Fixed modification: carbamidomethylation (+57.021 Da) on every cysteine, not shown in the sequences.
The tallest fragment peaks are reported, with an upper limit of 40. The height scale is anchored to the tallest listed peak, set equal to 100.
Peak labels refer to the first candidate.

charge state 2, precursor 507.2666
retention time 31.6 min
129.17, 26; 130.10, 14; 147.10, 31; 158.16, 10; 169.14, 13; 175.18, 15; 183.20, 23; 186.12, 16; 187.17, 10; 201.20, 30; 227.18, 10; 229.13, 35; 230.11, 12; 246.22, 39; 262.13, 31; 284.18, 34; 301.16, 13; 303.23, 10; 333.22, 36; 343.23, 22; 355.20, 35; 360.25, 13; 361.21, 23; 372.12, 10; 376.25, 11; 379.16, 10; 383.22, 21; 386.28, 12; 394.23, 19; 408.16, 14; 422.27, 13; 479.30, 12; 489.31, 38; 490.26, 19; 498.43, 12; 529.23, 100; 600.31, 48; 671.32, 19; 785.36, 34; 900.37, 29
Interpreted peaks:
- 147.10: y1
- 246.22: y2
- 361.21: y3
- 529.23: y5
- 600.31: y6
- 301.16: y6++
- 671.32: y7
- 785.36: y8
- 900.37: y9
- 229.13: b2
- 129.17: y1-H2O
- 201.20: a2
- 386.28: a4
- 343.23: b3 or y3-H2O
- 498.43: precursor-H2O++
Possible sequences:
1. LDNAAPADVK (0.99)
Calculated mass: 1012.5189 Da; Precursor error: -0.3 ppm; Explained intensity: 51%; From protein: Uncharacterized protein (SPN3US_0030, G5DEC3); Species: Salmonella phage

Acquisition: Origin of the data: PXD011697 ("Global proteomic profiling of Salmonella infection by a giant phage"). Organism(s): Salmonella phage SPN3US. Sample details: material: cells; medium: M9CA medium with glucose. The peptides result from digestion with trypsin. Acquisition was done on Orbitrap Fusion Lumos. Fragments were measured at unit resolution, so match them within 0.5 m/z.